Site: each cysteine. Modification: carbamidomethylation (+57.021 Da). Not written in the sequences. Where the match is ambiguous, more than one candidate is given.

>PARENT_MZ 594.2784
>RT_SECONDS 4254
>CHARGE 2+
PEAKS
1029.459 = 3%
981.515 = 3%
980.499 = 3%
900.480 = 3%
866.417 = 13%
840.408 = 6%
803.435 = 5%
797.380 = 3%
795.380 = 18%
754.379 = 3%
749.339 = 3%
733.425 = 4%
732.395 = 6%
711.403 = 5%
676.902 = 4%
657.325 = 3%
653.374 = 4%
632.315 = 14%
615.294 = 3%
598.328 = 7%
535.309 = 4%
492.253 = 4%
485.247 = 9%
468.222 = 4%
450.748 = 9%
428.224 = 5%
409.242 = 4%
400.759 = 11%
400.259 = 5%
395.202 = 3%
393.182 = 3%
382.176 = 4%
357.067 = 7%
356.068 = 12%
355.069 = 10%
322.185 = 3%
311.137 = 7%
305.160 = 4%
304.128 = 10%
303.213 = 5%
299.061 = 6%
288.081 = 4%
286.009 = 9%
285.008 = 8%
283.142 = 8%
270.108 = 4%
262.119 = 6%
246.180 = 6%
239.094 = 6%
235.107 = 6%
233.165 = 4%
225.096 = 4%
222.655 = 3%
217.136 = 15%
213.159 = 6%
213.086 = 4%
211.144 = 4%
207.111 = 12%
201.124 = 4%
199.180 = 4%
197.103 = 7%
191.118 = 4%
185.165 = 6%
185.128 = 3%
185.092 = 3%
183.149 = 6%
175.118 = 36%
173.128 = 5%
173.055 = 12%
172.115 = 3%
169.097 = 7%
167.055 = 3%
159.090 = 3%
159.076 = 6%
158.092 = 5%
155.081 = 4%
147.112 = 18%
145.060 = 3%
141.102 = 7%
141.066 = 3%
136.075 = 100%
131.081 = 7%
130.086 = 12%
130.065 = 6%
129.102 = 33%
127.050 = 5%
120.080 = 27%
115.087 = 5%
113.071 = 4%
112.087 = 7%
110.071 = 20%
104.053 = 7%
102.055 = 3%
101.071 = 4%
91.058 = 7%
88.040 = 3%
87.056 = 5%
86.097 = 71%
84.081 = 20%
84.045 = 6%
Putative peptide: GTYAYFYFR
Reliability: 99%
PTMs: none
Calculated mass: 1186.5447 Da
Precursor mass error: -2.1 ppm
Backbone bonds with an ion: 7 of 8
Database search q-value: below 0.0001
Organism: Nitrospira moscoviensis
Residues whose order the peaks leave open: G1-T2
Peaks accounted for: 136.075 Imm-Y; 175.118 y1; 120.080 Imm-F; 795.380 y5; 632.315 y4; 866.417 y6; 304.128 b3-H2O; 485.247 y3; 131.081 a2; 112.087 Imm-R-NH3; 159.076 b2; 158.092 y1-NH3; 305.160 y2-NH3; 468.222 y3-NH3; 382.176 internal AYF; 141.066 b2-H2O; 322.185 y2; 393.182 b4; 615.294 y4-NH3

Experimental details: The sample comes from Nitrospira moscoviensis. The sample: run type: fraction series; strain: M-1; genome: NZ_CP011801.1; material: cells; medium: NOB mineral salts medium with nitrite; setting: membrane bioreactor, steady state; extract: soluble protein fraction, high pH reversed-phase fractionated; fraction: high pH fraction 6. Proteins were digested with trypsin. Acquisition was done on Q Exactive.